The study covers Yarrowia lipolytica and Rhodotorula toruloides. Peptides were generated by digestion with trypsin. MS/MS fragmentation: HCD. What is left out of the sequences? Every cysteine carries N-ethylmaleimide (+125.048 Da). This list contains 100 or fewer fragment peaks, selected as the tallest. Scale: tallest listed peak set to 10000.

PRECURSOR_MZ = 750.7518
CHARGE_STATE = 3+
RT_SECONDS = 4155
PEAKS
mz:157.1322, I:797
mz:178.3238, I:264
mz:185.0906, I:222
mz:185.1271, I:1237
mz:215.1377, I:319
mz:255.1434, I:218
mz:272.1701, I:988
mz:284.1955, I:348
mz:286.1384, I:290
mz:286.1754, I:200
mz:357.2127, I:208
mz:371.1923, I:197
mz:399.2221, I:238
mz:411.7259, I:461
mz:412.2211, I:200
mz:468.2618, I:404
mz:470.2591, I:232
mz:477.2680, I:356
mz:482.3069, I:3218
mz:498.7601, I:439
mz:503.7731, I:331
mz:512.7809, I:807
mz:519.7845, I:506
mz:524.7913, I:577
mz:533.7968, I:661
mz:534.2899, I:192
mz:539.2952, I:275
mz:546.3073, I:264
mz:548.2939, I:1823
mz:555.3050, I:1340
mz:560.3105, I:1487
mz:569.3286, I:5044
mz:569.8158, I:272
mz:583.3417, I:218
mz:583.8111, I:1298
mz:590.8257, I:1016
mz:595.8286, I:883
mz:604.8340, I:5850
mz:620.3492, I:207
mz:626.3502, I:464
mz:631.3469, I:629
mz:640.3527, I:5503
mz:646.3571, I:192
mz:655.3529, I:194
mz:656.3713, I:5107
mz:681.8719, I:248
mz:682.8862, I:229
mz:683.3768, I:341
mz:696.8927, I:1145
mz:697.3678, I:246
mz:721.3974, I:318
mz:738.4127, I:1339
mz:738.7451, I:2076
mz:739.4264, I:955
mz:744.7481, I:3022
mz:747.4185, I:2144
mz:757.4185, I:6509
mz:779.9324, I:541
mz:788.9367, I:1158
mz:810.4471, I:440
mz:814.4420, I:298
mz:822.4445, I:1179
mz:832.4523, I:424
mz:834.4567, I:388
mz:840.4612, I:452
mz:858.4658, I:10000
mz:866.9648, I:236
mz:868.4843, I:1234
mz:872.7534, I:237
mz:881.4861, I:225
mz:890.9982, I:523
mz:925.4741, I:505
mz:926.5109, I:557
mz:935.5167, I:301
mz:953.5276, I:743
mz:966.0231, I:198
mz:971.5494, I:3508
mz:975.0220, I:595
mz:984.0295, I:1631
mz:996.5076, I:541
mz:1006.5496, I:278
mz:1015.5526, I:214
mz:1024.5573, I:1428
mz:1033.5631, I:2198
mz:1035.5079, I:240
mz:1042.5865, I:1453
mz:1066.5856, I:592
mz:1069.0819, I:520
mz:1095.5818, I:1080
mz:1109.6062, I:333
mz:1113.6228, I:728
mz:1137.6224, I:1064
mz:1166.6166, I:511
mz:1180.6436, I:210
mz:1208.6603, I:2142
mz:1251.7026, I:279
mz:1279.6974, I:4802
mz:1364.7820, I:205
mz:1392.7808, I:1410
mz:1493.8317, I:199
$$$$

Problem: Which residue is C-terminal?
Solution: R, that is, arginine.

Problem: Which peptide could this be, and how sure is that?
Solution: LAVDALREPTAAALTTSSPLPR 99%

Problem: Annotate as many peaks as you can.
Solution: 157.1322 [a2+] | 185.0906 [int SP] | 185.1271 [b2+] | 215.1377 [int LT] | 255.1434 [y2-NH3+] | 272.1701 [y2+] | 284.1955 [b3+] | 286.1384 [int AVD] | 286.1754 [int ALT] | 357.2127 [int AALT] | 399.2221 [b4+] | 412.2211 [int PTAAA] | 470.2591 [b5+] | 477.2680 [y9-H2O++] | 482.3069 [y4+] | 524.7913 [b10-H2O++] | 533.7968 [b10++] | 560.3105 [b11-H2O++] | 583.3417 [b6+] | 595.8286 [b12-H2O++] | 604.8340 [b12++] | 631.3469 [b13-H2O++] | 640.3527 [b13++] | 656.3713 [y6+] | 683.3768 [y14-NH3++] | 696.8927 [b14++] | 738.4127 [b15-H2O++] | 744.7481 [precursor-H2O+++] | 747.4185 [b15++] | 757.4185 [y7+] | 788.9367 [b16-H2O++] | 832.4523 [b17-H2O++] | 834.4567 [y16++] | 840.4612 [y8-H2O+] | 858.4658 [y8+] | 868.4843 [b8+] | 890.9982 [y17++] | 926.5109 [y18++] | 971.5494 [y9+] | 975.0220 [y19-H2O++] | 984.0295 [y19++] | 1024.5573 [y20-H2O++] | 1033.5631 [y20++] | 1042.5865 [y10+] | 1066.5856 [b10+] | 1069.0819 [y21++] | 1113.6228 [y11+] | 1137.6224 [b11+] | 1208.6603 [b12+] | 1251.7026 [a13+] | 1279.6974 [b13+] | 1364.7820 [a14+] | 1392.7808 [b14+] | 1493.8317 [b15+]

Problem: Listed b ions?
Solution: b2, b3, b4, b5, b6, b8, b10, b11, b12, b13, b14 and b15.

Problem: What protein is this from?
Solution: E3 ubiquitin-protein ligase listerin (FGENESH: predicted gene_7.520, A0A0K3CF04, Rhodotorula toruloides), residues 818 to 839.

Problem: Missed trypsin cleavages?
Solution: The sequence shows 1: after R7.

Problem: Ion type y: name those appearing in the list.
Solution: y2, y4, y6, y7, y8, y9, y10, y11, y16, y17, y18, y19, y20 and y21.